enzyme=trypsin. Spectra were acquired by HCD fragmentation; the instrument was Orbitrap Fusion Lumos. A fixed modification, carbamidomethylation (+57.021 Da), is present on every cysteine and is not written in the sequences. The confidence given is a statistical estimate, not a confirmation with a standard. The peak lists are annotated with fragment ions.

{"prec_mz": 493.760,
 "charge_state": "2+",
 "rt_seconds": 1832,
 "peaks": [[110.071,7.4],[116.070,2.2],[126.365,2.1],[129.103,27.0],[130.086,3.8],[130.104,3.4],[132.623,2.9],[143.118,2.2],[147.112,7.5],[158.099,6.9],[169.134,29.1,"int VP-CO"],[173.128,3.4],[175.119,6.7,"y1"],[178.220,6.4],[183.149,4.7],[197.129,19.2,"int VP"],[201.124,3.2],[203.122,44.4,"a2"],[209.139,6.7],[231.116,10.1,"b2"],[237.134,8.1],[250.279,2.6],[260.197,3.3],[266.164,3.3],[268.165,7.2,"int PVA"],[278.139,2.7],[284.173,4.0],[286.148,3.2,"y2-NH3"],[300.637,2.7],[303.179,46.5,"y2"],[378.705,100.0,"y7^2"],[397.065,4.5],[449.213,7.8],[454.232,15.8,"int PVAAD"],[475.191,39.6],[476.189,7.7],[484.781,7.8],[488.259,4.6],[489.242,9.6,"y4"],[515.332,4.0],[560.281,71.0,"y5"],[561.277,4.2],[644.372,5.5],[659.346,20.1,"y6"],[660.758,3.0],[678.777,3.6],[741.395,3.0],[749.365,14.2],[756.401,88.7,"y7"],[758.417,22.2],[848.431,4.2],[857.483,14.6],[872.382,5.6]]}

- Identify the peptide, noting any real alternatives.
  MVPVAADQR
Confidence: 0.99

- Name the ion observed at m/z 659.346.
  m/z 659.346, ion y6, the last 6 residues (VAADQR), charge 1+.

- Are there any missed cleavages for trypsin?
  None were missed.

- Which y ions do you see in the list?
  y1, y2, y4, y5, y6 and y7.

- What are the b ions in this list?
  b2.